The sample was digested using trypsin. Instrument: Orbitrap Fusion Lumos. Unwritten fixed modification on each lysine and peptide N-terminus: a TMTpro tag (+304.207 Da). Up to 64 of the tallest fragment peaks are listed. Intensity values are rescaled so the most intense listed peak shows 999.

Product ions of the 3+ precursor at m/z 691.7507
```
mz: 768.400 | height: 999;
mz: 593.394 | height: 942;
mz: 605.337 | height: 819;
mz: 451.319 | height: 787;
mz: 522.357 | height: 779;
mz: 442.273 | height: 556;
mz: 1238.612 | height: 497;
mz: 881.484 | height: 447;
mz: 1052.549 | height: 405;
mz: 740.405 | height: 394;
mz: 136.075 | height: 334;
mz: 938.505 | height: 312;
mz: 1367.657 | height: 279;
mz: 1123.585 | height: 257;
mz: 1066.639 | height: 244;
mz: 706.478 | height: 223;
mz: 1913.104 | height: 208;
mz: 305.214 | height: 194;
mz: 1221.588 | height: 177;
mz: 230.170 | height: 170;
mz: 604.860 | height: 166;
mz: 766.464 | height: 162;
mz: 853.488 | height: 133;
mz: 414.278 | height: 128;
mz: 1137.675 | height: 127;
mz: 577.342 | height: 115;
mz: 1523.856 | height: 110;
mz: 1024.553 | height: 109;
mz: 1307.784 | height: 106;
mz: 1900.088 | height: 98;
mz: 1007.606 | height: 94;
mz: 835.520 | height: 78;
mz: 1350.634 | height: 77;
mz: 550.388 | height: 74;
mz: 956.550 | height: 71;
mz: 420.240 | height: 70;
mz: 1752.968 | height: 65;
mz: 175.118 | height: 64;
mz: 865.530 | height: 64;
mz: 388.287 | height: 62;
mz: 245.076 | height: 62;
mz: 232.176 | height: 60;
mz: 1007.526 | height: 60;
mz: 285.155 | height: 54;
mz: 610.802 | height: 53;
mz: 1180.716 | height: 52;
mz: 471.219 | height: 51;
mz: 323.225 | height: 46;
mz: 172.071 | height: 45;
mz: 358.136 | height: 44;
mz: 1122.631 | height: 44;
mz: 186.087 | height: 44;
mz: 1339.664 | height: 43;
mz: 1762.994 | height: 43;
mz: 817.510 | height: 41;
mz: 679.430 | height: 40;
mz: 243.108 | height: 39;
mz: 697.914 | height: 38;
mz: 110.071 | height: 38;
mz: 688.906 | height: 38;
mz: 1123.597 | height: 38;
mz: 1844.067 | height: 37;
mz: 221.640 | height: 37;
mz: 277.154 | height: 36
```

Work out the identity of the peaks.
y1 +K: 451.32
y2 +V: 550.39
y3 +E: 679.43
y4 +S: 766.46
y5 +V: 865.53
y7 +AA: 1007.61
y8 +D: 1122.63
b1 +D: 420.24
b4 +KVD: 1066.64
b5 +A: 1137.68
b6^2 +A: 604.86
b7 +V: 1307.78
b8^2 +S: 697.91
b9 +E: 1523.86
b2-NH3: 835.52
b8-H2O^2: 688.91
cleaved tag: 305.21

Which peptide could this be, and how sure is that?
DKVDAAVSEVK (prob. 99%)

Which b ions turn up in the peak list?
b1, b4, b5, b6, b7, b8 and b9.

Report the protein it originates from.
Receptor-interacting serine/threonine-protein kinase 3 (Ripk3, Q9QZL0), residues 297 to 307.

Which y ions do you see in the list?
y1, y2, y3, y4, y5, y7 and y8.